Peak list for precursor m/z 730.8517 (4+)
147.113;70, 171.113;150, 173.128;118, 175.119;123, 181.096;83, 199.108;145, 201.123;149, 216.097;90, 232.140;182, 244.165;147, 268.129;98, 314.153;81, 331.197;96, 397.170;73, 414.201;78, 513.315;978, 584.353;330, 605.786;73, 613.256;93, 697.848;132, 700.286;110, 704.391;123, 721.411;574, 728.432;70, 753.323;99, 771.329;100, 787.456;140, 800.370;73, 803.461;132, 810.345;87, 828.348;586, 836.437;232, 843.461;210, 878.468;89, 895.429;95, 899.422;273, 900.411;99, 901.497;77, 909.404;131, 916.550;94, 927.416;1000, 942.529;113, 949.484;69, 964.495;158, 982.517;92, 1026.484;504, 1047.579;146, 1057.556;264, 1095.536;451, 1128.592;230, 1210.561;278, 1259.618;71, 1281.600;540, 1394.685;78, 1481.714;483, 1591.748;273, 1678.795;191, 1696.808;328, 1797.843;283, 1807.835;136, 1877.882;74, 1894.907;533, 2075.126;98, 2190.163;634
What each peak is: 171.11 int(IG), 173.13 int(SL-28), 175.12 y1, 181.10 int(PT-18), 199.11 int(PT), 201.12 int(SL), 216.10 int(SQ), 232.14 y2, 414.20 int(PTSQ), 513.32 y5, 584.35 y6, 605.79 y11^2, 613.26 b5, 697.85 y13^2, 700.29 b6, 721.41 y7, 753.32 b7-18, 771.33 b7, 810.35 b8-18, 828.35 b8, 836.44 y8, 899.42 a9, 909.40 b9-18, 927.42 b9, 964.50 y9, 1026.48 b10, 1095.54 y10, 1210.56 y11, 1281.60 y12, 1394.69 y13, 1481.71 y14, 1678.80 y16-18, 1696.81 y16, 1797.84 y17, 1807.84 b18-18, 1877.88 y18-17, 1894.91 y18
Possible peptides:
1. MC(cam)LAHSAGVVPTSQSLADMQDHAPAIGR [99%]
Mods: carbamidomethylation on C2
Chemical formula: C121H198N38O40S3
Error: -0.4 ppm
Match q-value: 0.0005
Source protein: Proteasome adapter and scaffold protein ECM29 (Ecpas, A0A9J7JAL6)
Protein positions: 601-628
Neutral mass: 2919.378 Da
Stretches of unproven order: M1-H5, S13-Q14, P24-I26

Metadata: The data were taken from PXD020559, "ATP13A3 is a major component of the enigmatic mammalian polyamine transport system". Organism of origin: Cricetulus griseus. Sample conditions: strain: CHO cells; material: cells; extract: membrane fraction. Protease used: trypsin. These spectra were measured on Q Exactive HF. The software merged each recognised isotope cluster into one peak at charge 1.